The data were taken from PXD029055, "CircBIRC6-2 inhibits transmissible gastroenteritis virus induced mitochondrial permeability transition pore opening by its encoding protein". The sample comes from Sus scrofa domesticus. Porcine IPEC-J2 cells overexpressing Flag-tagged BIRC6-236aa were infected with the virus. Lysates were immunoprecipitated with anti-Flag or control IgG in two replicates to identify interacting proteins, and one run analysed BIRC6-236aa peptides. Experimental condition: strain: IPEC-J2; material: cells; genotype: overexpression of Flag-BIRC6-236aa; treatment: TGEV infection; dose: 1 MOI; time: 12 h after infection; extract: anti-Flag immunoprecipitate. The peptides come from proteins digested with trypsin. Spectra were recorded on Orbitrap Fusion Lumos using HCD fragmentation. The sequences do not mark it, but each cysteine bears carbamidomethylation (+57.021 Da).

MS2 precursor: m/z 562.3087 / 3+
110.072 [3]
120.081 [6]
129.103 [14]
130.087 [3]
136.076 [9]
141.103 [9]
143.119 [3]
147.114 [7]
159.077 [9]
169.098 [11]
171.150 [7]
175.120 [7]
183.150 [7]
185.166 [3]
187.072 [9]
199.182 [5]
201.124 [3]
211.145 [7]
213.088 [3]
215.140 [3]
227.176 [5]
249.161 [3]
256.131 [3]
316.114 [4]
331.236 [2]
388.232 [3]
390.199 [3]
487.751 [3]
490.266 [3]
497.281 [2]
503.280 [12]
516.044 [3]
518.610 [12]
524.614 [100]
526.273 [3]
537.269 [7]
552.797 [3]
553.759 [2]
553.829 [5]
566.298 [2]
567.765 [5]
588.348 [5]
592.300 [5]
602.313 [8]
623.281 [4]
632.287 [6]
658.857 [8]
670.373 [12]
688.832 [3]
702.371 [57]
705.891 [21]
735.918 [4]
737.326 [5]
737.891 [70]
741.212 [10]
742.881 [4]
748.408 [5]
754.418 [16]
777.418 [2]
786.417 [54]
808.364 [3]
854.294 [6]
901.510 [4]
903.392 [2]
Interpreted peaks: 175.120 is y1; 748.408 is y6; 602.313 is y10²⁺; 658.857 is y11²⁺; 702.371 is y12²⁺; 737.891 is y13²⁺; 786.417 is y14²⁺; 524.614 is y14³⁺; 211.145 is b2; 670.373 is y12-CH4SO²⁺; 705.891 is y13-CH4SO²⁺; 754.418 is y14-CH4SO²⁺; 777.418 is y14-H2O²⁺; 183.150 is a2; 256.131 is internal PAS
Top hit: IPASLSRPDLLAM(+15.99)ER (0.99)
Mods: oxidation on M13
Formula: C72H125N21O23S
Theoretical neutral mass: 1683.8978 Da
Error: +3.8 ppm
Cleavages seen: 7 of 14
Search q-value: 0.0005
Neutral mass: 1683.904 Da